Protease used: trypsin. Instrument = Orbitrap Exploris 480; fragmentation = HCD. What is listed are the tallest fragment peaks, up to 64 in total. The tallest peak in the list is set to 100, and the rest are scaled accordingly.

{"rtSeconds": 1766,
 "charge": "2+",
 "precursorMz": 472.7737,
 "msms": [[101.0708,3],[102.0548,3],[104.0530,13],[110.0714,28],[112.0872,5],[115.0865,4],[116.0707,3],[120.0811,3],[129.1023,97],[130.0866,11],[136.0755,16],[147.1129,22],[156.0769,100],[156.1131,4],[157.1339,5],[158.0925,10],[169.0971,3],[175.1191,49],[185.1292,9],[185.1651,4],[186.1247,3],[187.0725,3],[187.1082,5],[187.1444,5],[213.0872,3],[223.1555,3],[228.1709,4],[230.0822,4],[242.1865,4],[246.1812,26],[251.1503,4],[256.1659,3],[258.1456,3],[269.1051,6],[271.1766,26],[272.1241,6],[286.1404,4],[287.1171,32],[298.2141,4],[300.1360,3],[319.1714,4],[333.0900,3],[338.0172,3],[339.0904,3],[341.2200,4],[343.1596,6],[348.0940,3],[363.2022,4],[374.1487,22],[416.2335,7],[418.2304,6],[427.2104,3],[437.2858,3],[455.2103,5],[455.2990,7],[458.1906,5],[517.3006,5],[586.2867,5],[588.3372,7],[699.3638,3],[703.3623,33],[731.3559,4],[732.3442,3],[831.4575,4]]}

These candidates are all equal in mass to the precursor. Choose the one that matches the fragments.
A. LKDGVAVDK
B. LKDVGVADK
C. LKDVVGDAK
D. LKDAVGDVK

LKDAVGDVK, candidate D. Matching b and y ions: 6 for A, 6 for B, 6 for C and 10 for D.

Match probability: 99%
Assignments: 129.1023 y1-H2O, 703.3623 y7, 246.1812 y2, 147.1129 y1, 130.0866 y1-NH3, 588.3372 y6, 416.2335 y8++, 418.2304 y4, 517.3006 y5, 242.1865 b2, 831.4575 y8, 228.1709 y2-H2O, 699.3638 b7